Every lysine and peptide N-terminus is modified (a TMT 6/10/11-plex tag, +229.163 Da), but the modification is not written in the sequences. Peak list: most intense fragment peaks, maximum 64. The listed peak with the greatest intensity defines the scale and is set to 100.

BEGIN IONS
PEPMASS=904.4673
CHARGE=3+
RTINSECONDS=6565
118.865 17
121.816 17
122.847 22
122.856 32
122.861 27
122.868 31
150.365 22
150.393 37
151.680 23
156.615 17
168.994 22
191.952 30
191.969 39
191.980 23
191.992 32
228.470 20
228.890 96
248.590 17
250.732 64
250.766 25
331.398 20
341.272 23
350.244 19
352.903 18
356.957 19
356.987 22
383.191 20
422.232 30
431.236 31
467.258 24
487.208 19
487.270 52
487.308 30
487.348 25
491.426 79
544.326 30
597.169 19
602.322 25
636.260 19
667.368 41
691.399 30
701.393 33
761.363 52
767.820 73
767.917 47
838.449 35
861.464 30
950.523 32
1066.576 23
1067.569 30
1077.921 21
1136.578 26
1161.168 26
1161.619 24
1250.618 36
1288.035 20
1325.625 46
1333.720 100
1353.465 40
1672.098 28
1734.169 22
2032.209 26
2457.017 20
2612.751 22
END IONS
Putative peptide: SQVFSTAADNQPAVDIHVLQGER
Confidence in the match: 0.90
Theoretical neutral mass: 2710.3877 Da
Precursor error: -2.8 ppm
Bond coverage: 10 of 22
Peaks accounted for: {"383.191": "int. PAVD", "467.258": "y8-H2O++", "544.326": "b3", "602.322": "y5", "667.368": "y12++", "691.399": "b4", "701.393": "y6", "838.449": "y7", "861.464": "b6-H2O", "950.523": "b7", "1066.576": "y9", "1136.578": "b9", "1250.618": "b10", "1333.720": "y12"}

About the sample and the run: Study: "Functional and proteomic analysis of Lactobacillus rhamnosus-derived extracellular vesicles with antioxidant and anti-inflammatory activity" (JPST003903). Sampled organism(s): Lacticaseibacillus rhamnosus. Sample conditions: strain: BS-Pro-8 (KCTC 15876BP); material: bacterial vesicles (extracellular vesicles and cell-derived vesicles, pooled); method: TMT 6-plex, nano-LC C18, Orbitrap Exploris 480; tmt channels: extracellular vesicles and cell-derived vesicles. Protease for the digest: trypsin. Fragmentation was carried out by HCD.